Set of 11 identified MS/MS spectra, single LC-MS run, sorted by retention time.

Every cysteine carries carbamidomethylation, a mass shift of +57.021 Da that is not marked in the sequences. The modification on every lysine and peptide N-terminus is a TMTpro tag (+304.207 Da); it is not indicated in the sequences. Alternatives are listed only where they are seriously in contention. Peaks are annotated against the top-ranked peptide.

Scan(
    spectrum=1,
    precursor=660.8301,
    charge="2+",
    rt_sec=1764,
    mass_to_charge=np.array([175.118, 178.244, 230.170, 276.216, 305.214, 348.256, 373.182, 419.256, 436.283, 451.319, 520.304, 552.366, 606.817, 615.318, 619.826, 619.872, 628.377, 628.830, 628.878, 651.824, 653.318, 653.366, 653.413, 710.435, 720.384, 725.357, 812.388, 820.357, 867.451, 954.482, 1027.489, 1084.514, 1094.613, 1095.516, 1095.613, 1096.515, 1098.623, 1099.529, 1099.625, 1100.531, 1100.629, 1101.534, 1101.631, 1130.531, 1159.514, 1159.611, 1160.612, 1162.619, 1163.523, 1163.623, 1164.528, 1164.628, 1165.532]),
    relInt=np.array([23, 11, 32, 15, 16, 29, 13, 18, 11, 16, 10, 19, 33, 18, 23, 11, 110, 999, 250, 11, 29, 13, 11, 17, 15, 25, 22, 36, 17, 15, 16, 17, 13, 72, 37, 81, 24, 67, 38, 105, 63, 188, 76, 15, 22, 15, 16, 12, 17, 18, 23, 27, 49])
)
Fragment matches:
| m/z | ion |
|---|---|
| 175.118 | y1 |
| 305.214 | whole tag |
| 373.182 | y3-NH3 |
| 628.830 | precursor-CH4SO(2+) |
| 651.824 | precursor-H2O(2+) |
| 720.384 | b5-CH4SO |
| 725.357 | y6 |
| 812.388 | y7 |
| 867.451 | b6-CH4SO |
| 954.482 | b7-CH4SO |
Sequence: GM[+15.9949]SSTFSQR (prob. 0.90)
Elemental formula: C48[13C]7H90N14[15N]2O19S; Precursor mass error: -0.6 ppm; Bonds covered: 3 of 8; Taxon: Homo sapiens

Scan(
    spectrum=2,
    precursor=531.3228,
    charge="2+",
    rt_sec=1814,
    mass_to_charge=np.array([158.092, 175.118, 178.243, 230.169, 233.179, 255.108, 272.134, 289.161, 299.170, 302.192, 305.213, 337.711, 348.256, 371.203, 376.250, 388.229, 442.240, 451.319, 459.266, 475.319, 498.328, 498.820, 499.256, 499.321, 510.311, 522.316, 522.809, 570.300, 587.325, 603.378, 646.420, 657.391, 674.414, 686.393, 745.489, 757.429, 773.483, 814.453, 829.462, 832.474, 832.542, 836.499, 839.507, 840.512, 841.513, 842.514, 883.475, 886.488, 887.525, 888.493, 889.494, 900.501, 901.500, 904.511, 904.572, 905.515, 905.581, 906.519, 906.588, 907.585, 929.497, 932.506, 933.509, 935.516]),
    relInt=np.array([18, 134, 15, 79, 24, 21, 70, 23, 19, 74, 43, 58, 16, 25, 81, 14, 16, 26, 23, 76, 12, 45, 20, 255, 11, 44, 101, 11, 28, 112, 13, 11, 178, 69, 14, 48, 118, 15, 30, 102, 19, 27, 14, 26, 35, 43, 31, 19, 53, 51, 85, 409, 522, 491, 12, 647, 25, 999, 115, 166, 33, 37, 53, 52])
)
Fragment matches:
| m/z | ion |
|---|---|
| 158.092 | y1-NH3 |
| 175.118 | y1 |
| 272.134 | y2-NH3 |
| 289.161 | y2 |
| 299.170 | VQA internal |
| 305.213 | whole tag |
| 348.256 | a1 |
| 371.203 | y3-NH3 |
| 376.250 | b1 |
| 388.229 | y3 |
| 442.240 | y4-NH3 |
| 459.266 | y4 |
| 475.319 | b2 |
| 522.316 | precursor-H2O(2+) |
| 522.809 | precursor-NH3(2+) |
| 570.300 | y5-NH3 |
| 587.325 | y5 |
| 603.378 | b3 |
| 646.420 | a4 |
| 657.391 | b4-NH3 |
| 674.414 | b4 |
| 686.393 | y6 |
| 745.489 | a5 |
| 773.483 | b5 |
| 887.525 | b6 |
Sequence: AVQAVNR (prob. 0.99)
Elemental formula: C39[13C]7H81N13[15N]2O13; Precursor mass error: -0.3 ppm; Bonds covered: 6 of 6; Taxon: Homo sapiens

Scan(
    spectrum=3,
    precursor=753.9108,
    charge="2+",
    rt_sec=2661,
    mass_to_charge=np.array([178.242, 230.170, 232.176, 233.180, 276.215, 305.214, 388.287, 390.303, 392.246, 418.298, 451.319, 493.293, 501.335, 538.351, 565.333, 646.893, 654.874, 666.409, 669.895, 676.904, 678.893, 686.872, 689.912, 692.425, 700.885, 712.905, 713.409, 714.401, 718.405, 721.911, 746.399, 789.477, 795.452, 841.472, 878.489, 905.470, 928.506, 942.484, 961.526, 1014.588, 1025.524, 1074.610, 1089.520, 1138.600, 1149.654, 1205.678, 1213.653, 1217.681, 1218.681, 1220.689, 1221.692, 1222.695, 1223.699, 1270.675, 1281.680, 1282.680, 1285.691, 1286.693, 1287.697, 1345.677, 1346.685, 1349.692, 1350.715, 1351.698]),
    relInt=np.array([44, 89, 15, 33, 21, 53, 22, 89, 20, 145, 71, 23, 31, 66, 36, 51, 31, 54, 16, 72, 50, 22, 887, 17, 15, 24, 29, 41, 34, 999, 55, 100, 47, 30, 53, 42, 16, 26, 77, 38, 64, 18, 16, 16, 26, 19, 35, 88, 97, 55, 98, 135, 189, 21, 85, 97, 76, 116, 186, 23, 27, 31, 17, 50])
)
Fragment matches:
| m/z | ion |
|---|---|
| 305.214 | whole tag |
| 390.303 | a1 |
| 418.298 | b1 |
| 451.319 | y1 |
| 501.335 | b2-CH4SO |
| 538.351 | y2 |
| 565.333 | b2 |
| 666.409 | y3 |
| 721.911 | precursor-CH4SO(2+) |
| 795.452 | y4 |
| 878.489 | y5-CH4SO |
| 905.470 | b5-CH4SO |
| 942.484 | y5 |
| 1025.524 | y6-CH4SO |
| 1089.520 | y6 |
Sequence: LM[+15.9949]M[+15.9949]EQSK (prob. 0.90)
Elemental formula: C51[13C]14H113N11[15N]4O20S2; Precursor mass error: -0.6 ppm; Bonds covered: 6 of 6; Taxon: Homo sapiens

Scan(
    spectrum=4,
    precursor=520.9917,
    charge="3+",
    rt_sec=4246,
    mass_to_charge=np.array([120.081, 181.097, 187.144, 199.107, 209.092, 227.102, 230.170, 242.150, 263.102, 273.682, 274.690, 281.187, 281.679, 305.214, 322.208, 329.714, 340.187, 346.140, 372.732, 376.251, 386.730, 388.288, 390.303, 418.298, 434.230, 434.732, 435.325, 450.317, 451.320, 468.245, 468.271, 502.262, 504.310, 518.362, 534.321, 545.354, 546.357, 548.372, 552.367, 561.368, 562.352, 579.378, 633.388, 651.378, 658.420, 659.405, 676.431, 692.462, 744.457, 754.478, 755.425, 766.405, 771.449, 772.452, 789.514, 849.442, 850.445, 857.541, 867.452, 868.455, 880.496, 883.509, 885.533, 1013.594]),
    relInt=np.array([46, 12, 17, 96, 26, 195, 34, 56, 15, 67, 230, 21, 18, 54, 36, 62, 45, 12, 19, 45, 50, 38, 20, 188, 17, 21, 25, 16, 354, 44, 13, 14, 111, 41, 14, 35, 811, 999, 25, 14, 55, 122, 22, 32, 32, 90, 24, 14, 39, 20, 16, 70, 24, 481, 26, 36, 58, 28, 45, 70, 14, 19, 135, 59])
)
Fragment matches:
| m/z | ion |
|---|---|
| 199.107 | PE-CO internal |
| 209.092 | PE-H2O internal |
| 227.102 | PE internal |
| 242.150 | LQ internal |
| 274.690 | y2(2+) |
| 305.214 | whole tag |
| 340.187 | PEL internal |
| 390.303 | a1 |
| 418.298 | b1 |
| 451.320 | y1 |
| 468.245 | QPEL internal |
| 518.362 | a2 |
| 546.357 | b2 |
| 548.372 | y2 |
| 658.420 | y3-H2O |
| 659.405 | y3-NH3 |
| 676.431 | y3 |
| 744.457 | a4 |
| 755.425 | b4-NH3 |
| 772.452 | b4 |
| 789.514 | y4 |
| 857.541 | a5 |
| 885.533 | b5 |
| 1013.594 | b6 |
Sequence: LQPELQPK (prob. 0.99)
Elemental formula: C59[13C]14H123N13[15N]4O19; Precursor mass error: +0.0 ppm; Bonds covered: 6 of 7; Taxon: Homo sapiens

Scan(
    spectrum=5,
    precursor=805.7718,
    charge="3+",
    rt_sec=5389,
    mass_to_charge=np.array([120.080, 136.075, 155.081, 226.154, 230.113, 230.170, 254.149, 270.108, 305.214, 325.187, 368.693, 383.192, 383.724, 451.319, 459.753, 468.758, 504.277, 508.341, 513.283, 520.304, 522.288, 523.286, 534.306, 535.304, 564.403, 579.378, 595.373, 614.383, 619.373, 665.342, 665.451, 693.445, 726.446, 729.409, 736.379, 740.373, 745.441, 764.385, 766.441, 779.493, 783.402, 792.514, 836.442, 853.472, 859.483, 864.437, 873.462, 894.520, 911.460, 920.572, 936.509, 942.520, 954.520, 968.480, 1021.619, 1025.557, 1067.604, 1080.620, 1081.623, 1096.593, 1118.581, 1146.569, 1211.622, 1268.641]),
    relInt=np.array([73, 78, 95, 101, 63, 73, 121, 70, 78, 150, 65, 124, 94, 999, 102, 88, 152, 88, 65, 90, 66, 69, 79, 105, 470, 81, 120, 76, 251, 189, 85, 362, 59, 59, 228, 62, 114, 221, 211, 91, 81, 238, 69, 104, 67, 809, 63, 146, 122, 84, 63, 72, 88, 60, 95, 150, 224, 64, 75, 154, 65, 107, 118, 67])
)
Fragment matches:
| m/z | ion |
|---|---|
| 120.080 | imm. F |
| 230.113 | SAA internal |
| 254.149 | PGV internal |
| 305.214 | whole tag |
| 325.187 | PGVA internal |
| 451.319 | y1 |
| 564.403 | y2 |
| 665.342 | b4 |
| 665.451 | y3 |
| 736.379 | b5 |
| 779.493 | y4 |
| 836.442 | a6 |
| 864.437 | b6 |
| 894.520 | y5 |
| 1080.620 | y7 |
| 1081.623 | y7 M+1 |
Sequence: DSSAAQPGVAFSVDNTIK (prob. 0.99)
Elemental formula: C93[13C]14H173N23[15N]4O35; Precursor mass error: -0.1 ppm; Bonds covered: 9 of 17; Taxon: Homo sapiens
Likely interfering peptide: TEPINTTYSYTDFQK/3 at m/z 806.09, with b2 535.304, y2 579.378, y3 726.446, b4 745.441, b5 859.483, y5 942.520

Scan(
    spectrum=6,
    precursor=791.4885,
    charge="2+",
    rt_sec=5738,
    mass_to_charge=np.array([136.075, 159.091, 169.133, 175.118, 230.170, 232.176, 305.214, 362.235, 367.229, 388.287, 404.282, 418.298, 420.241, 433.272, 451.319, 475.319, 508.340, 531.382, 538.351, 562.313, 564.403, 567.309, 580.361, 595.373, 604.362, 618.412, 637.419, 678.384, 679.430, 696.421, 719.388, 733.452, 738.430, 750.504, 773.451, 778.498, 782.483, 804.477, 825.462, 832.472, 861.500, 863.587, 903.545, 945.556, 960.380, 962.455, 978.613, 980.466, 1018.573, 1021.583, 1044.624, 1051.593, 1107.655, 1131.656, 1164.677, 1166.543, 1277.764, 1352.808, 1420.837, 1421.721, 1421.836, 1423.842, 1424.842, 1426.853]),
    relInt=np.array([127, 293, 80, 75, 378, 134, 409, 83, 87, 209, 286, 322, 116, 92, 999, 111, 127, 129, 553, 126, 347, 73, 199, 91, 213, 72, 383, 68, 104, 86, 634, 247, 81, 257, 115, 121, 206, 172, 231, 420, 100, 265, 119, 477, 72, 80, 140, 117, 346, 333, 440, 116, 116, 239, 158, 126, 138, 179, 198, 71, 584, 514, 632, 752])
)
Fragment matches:
| m/z | ion |
|---|---|
| 305.214 | whole tag |
| 362.235 | b1 |
| 451.319 | y1 |
| 475.319 | b2 |
| 538.351 | y2 |
| 604.362 | b3 |
| 637.419 | y3 |
| 719.388 | b4 |
| 750.504 | y4 |
| 782.483 | precursor-H2O(2+) |
| 804.477 | a5 |
| 832.472 | b5 |
| 863.587 | y5 |
| 945.556 | b6 |
| 978.613 | y6 |
| 1044.624 | b7 |
| 1107.655 | y7 |
| 1131.656 | b8 |
Sequence: GIEDIIVSK (prob. 0.99)
Elemental formula: C59[13C]14H126N12[15N]4O21; Precursor mass error: -0.6 ppm; Bonds covered: 8 of 8; Taxon: Homo sapiens
Likely interfering peptide: QEPSM[+15.9949]SWWPVSSAEK/3 at m/z 791.74, with b2 562.313, y2 580.361, y4 738.430, y5 825.462, b6 980.466, y7 1021.583, b7 1166.543

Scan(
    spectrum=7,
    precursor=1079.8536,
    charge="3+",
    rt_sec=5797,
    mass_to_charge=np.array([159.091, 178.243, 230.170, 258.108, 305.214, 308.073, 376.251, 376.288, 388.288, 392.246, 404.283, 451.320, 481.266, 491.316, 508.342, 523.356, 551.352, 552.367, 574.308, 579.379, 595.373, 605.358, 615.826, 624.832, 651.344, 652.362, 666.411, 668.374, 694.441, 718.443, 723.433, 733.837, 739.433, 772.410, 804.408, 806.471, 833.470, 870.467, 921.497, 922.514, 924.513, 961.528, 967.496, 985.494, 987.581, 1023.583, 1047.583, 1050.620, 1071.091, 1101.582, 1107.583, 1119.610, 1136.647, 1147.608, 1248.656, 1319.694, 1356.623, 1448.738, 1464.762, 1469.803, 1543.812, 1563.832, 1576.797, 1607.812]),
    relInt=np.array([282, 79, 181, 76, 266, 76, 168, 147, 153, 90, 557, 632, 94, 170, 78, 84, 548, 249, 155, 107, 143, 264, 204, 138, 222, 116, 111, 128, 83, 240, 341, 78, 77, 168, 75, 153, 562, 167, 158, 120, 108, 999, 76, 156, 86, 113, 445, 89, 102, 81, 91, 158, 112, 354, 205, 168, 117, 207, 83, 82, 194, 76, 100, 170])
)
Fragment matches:
| m/z | ion |
|---|---|
| 159.091 | imm. W |
| 258.108 | EQ internal |
| 305.214 | whole tag |
| 308.073 | CM[+15.9949] internal |
| 392.246 | b1 |
| 451.320 | y1 |
| 491.316 | b2 |
| 552.367 | y2 |
| 605.358 | b3 |
| 666.411 | y3 |
| 718.443 | b4 |
| 723.433 | y4 |
| 806.471 | y5-CH4SO |
| 833.470 | b5 |
| 870.467 | y5 |
| 921.497 | y6-CH4SO |
| 961.528 | b6 |
| 985.494 | y6 |
| 1119.610 | a7 |
| 1147.608 | b7 |
| 1248.656 | b8 |
| 1319.694 | b9 |
| 1356.623 | y9-CH4SO |
| 1448.738 | b10 |
| 1576.797 | b11 |
Sequence: SVNLDQWTAEQIQCM[+15.9949]QDM[+15.9949]GNTK (prob. 0.99)
Elemental formula: C122[13C]14H219N33[15N]4O47S3; Precursor mass error: -0.2 ppm; Bonds covered: 17 of 21; Taxon: Homo sapiens

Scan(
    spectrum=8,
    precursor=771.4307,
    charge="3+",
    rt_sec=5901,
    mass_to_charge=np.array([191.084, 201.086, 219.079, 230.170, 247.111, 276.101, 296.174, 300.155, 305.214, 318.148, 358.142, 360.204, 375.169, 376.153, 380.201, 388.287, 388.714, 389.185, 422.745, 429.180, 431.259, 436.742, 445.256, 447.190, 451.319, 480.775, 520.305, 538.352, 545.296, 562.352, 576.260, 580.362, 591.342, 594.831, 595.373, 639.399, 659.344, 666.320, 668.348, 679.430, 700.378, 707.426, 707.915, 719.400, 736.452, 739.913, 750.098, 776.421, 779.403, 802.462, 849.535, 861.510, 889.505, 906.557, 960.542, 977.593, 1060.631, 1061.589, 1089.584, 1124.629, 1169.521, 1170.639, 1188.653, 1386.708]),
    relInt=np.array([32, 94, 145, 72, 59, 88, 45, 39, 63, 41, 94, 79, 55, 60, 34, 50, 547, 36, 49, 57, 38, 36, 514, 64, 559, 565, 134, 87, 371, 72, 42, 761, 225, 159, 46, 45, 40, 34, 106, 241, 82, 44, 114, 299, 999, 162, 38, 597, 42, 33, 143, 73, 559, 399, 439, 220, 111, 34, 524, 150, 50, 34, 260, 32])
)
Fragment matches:
| m/z | ion |
|---|---|
| 191.084 | M[+15.9949]A-CO internal |
| 201.086 | AE internal |
| 219.079 | M[+15.9949]A internal |
| 247.111 | VM[+15.9949] internal |
| 276.101 | M[+15.9949]AG internal |
| 300.155 | AEV internal |
| 305.214 | whole tag |
| 318.148 | VM[+15.9949]A internal |
| 358.142 | EVM[+15.9949]-H2O internal |
| 375.169 | VM[+15.9949]AG internal |
| 376.153 | EVM[+15.9949] internal |
| 389.185 | M[+15.9949]AGL internal |
| 431.259 | b2-H2O |
| 447.190 | AEVM[+15.9949] internal |
| 451.319 | y1 |
| 520.305 | b3 |
| 562.352 | y2-H2O |
| 580.362 | y2 |
| 591.342 | b4 |
| 679.430 | y3 |
| 719.400 | b5 |
| 736.452 | y4 |
| 750.098 | precursor-CH4SO(3+) |
| 776.421 | b6 |
| 849.535 | y5 |
| 861.510 | a7 |
| 889.505 | b7 |
| 906.557 | y6 |
| 960.542 | b8 |
| 977.593 | y7 |
| 1060.631 | y8-CH4SO |
| 1061.589 | a9 |
| 1089.584 | b9 |
| 1124.629 | y8 |
| 1170.639 | b10-H2O |
| 1188.653 | b10 |
Sequence: SGAAQGLAEVM[+15.9949]AGLGVEK (prob. 0.99)
Elemental formula: C87[13C]14H172N22[15N]4O32S; Precursor mass error: -0.0 ppm; Bonds covered: 15 of 17; Taxon: Homo sapiens

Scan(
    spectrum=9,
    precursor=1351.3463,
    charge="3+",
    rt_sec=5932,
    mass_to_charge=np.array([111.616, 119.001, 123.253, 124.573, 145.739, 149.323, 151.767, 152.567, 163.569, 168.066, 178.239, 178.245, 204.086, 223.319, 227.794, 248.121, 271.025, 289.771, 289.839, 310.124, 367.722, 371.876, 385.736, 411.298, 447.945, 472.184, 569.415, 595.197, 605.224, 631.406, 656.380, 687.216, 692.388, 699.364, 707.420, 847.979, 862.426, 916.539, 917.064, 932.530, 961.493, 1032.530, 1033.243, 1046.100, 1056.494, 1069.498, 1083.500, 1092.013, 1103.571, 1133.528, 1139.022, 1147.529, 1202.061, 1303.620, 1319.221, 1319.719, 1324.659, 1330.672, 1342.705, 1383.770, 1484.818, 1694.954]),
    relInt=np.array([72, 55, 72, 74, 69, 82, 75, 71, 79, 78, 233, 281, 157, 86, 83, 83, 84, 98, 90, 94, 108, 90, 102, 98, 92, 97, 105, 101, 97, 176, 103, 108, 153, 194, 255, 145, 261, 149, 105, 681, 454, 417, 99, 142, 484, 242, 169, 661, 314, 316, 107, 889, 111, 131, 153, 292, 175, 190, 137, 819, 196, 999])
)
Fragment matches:
| m/z | ion |
|---|---|
| 692.388 | y14(2+) |
| 699.364 | b4 |
| 707.420 | y6 |
| 847.979 | y17(2+) |
| 862.426 | b5 |
| 932.530 | y9 |
| 961.493 | b6 |
| 1032.530 | b7 |
| 1103.571 | b8 |
| 1383.770 | y14 |
| 1484.818 | y15 |
| 1694.954 | y17 |
Sequence: GSYSYVAAGSSGNDYDLM[+15.9949]AQPITPGPSIPGAPQPIPR (prob. 0.90)
Elemental formula: C173[13C]7H276N44[15N]2O58S; Precursor mass error: +5.3 ppm; Bonds covered: 10 of 36; Taxon: Homo sapiens

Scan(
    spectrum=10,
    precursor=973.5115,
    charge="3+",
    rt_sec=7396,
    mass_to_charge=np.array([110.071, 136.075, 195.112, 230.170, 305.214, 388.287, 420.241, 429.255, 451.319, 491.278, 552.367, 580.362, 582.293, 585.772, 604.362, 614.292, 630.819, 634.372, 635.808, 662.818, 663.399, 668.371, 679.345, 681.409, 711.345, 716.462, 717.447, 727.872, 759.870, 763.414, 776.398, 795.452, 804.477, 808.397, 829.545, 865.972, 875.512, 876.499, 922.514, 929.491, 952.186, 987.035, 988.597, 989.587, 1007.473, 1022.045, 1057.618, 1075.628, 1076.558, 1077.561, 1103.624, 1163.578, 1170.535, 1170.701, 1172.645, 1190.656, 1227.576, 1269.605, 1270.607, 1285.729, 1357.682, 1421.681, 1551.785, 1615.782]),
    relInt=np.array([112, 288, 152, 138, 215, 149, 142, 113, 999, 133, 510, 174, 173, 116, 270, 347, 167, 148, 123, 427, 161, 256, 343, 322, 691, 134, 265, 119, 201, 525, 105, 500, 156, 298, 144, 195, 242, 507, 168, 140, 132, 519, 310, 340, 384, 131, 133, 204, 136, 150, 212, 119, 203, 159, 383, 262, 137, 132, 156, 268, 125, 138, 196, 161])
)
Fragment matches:
| m/z | ion |
|---|---|
| 305.214 | whole tag |
| 582.293 | y6-H2O |
| 614.292 | y12(2+) |
| 630.819 | y13-CH4SO(2+) |
| 634.372 | b3 |
| 662.818 | y13(2+) |
| 679.345 | y14-CH4SO(2+) |
| 711.345 | y14(2+) |
| 727.872 | y15-CH4SO(2+) |
| 759.870 | y15(2+) |
| 763.414 | b4 |
| 776.398 | y16-CH4SO(2+) |
| 808.397 | y16(2+) |
| 876.499 | b5 |
| 989.587 | b6 |
| 1075.628 | a7 |
| 1103.624 | b7 |
| 1163.578 | y12-CH4SO |
| 1172.645 | b8-H2O |
| 1190.656 | b8 |
| 1227.576 | y12 |
| 1285.729 | b9-H2O |
| 1357.682 | y14-CH4SO |
| 1421.681 | y14 |
| 1551.785 | y16-CH4SO |
| 1615.782 | y16 |
Sequence: SLEEILNSIPPPPPPAM[+15.9949]TNEAGAPR (prob. 0.90)
Elemental formula: C122[13C]7H209N31[15N]2O41S; Precursor mass error: -1.8 ppm; Bonds covered: 11 of 24; Taxon: Homo sapiens

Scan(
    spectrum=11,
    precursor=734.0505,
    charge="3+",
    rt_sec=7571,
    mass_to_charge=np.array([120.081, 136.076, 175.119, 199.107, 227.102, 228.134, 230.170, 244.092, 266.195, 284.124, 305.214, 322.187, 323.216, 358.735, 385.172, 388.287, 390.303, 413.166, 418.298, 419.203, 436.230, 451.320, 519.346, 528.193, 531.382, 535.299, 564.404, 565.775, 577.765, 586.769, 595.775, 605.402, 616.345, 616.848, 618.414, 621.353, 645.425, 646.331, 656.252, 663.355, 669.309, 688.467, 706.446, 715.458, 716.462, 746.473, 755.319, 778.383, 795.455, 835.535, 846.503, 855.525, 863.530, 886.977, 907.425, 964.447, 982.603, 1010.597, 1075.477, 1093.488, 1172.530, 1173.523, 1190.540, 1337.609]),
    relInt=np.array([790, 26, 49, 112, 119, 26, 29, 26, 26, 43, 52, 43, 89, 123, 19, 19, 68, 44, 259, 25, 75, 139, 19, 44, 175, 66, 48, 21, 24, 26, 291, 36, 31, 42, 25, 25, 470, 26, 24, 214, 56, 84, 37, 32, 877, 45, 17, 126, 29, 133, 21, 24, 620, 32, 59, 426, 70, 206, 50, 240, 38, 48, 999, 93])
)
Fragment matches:
| m/z | ion |
|---|---|
| 120.081 | imm. F |
| 175.119 | y1 |
| 199.107 | PE-CO internal |
| 227.102 | PE internal |
| 228.134 | IN internal |
| 244.092 | DQ internal |
| 284.124 | PEG internal |
| 305.214 | whole tag |
| 322.187 | y2 |
| 390.303 | a1 |
| 413.166 | PEGE internal |
| 418.298 | b1 |
| 419.203 | y3-NH3 |
| 436.230 | y3 |
| 528.193 | PEGED internal |
| 531.382 | b2 |
| 535.299 | y4 |
| 586.769 | y10-H2O(2+) |
| 595.775 | y10(2+) |
| 645.425 | b3 |
| 646.331 | y5-NH3 |
| 656.252 | PEGEDQ internal |
| 663.355 | y5 |
| 669.309 | y11(2+) |
| 688.467 | a4 |
| 716.462 | b4 |
| 778.383 | y6 |
| 835.535 | a5 |
| 846.503 | b5-NH3 |
| 863.530 | b5 |
| 907.425 | y7 |
| 964.447 | y8 |
| 982.603 | a6 |
| 1010.597 | b6 |
| 1075.477 | y9-H2O |
| 1093.488 | y9 |
| 1172.530 | y10-H2O |
| 1173.523 | y10-NH3 |
| 1190.540 | y10 |
| 1337.609 | y11 |
Sequence: IINAFFPEGEDQVNFR (prob. 0.99)
Elemental formula: C95[13C]7H151N23[15N]2O29; Precursor mass error: +0.5 ppm; Bonds covered: 15 of 15; Taxon: Homo sapiens

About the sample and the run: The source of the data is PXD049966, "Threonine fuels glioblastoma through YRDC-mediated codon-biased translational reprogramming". Taxonomy: Homo sapiens. Experimental condition: strain: GSC456; material: glioblastoma stem cells; health: glioblastoma; fraction: 04. The digesting enzyme was trypsin. Tandem mass spectra were obtained on Orbitrap Fusion Lumos by means of HCD fragmentation.